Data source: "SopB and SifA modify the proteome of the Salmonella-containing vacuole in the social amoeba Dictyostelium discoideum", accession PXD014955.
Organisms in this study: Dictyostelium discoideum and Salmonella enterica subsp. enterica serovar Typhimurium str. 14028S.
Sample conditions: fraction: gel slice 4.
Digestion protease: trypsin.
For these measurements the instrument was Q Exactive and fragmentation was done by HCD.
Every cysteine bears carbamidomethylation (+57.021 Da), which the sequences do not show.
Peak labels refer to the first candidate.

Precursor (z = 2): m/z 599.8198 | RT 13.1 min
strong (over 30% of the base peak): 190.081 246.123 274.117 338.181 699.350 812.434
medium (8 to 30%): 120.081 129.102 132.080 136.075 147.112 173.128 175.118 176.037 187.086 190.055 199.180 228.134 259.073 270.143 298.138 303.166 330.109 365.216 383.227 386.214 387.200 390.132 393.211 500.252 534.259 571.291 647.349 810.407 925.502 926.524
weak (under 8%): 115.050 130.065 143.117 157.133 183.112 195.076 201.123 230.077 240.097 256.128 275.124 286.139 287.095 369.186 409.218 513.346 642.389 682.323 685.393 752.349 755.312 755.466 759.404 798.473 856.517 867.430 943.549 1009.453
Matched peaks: 175.118 [y1] | 386.214 [y3] | 500.252 [y4] | 571.291 [y5] | 699.350 [y6] | 812.434 [y7] | 274.117 [b2] | 387.200 [b3] | 682.323 [y6-NH3] | 369.186 [b3-H2O] | 246.123 [a2]
Candidate: SWLLQANPNR [confident, 99%]
Molecular formula: C53H83N17O15
Theoretical neutral mass: 1197.6255 Da
Mass error: -0.3 ppm
Species: Dictyostelium discoideum
Observed mass: 1197.625 Da
Residues the ladder does not order: S1-W2, P8-N9